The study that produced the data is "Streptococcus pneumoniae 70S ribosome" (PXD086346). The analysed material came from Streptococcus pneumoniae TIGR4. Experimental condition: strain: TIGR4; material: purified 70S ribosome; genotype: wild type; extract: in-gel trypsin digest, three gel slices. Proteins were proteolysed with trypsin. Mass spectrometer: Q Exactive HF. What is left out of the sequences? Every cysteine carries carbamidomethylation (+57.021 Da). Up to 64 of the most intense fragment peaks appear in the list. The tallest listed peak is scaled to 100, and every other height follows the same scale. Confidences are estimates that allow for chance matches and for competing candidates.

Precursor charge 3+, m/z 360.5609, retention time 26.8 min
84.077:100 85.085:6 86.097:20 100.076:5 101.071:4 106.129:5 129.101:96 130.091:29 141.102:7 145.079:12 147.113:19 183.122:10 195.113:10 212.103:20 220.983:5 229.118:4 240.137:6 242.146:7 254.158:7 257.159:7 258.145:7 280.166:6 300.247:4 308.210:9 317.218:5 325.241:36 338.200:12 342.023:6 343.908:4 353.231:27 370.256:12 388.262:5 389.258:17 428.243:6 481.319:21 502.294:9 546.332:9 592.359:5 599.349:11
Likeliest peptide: [Delta:H(2)C(2)]-RAVKPNLQK
Posterior probability: 80%
Neutral mass: 1078.661 Da
Annotated peaks: L/I immonium = 86.10 | Q immonium = 101.07 | y1-H2O+ = 129.10 | y1+ = 147.11 | b1+ = 183.12 | b2+ = 254.16 | y2-H2O+ = 257.16 | y2-NH3+ = 258.15 | a3+ = 325.24 | b6-NH3++ = 338.20 | b3+ = 353.23 | y3+ = 388.26 | b4+ = 481.32 | y4+ = 502.29 | y5+ = 599.35